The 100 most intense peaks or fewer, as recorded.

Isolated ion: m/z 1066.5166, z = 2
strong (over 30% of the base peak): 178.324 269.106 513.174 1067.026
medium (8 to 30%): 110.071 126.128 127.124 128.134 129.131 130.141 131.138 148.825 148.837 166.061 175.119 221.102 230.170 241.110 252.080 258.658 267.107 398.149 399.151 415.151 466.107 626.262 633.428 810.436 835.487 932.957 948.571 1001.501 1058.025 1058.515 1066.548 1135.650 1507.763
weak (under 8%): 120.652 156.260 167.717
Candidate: MHEDINEEWISDK[TMT6plex]TR (confident, 99%)
Mods: a TMT 6/10/11-plex tag on K13
Formula: C88[13C]4H143N24[15N]O31S
Calculated monoisotopic mass: 2131.0207 Da
Error: -1.0 ppm
Bonds covered: 8 of 14
Neutral mass: 2131.019 Da
Order not fixed by the main ion series: M1-H2, N6-W9, S11-D12, K13-T14
Fragment assignments: 175.119 -> y1; 633.428 -> y3; 835.487 -> y5; 948.571 -> y6; 810.436 -> y11^2; 269.106 -> b2; 398.149 -> b3; 513.174 -> b4; 626.262 -> b5; 241.110 -> a2; 110.071 -> H immonium; 230.170 -> whole tag; 126.128 -> reporter; 127.124 -> reporter; 128.134 -> reporter; 129.131 -> reporter; 130.141 -> reporter; 131.138 -> reporter; 399.151 -> b3 13C

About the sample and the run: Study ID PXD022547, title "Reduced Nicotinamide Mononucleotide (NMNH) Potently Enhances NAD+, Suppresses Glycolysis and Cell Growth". Taxon: Homo sapiens. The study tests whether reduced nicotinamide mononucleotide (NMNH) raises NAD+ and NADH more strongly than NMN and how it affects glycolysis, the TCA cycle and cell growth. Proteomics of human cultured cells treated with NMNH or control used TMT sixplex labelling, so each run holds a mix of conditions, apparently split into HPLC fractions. Experimental condition: material: cultured cells. The protease here was trypsin. Spectra were recorded on Orbitrap Fusion Lumos using HCD fragmentation.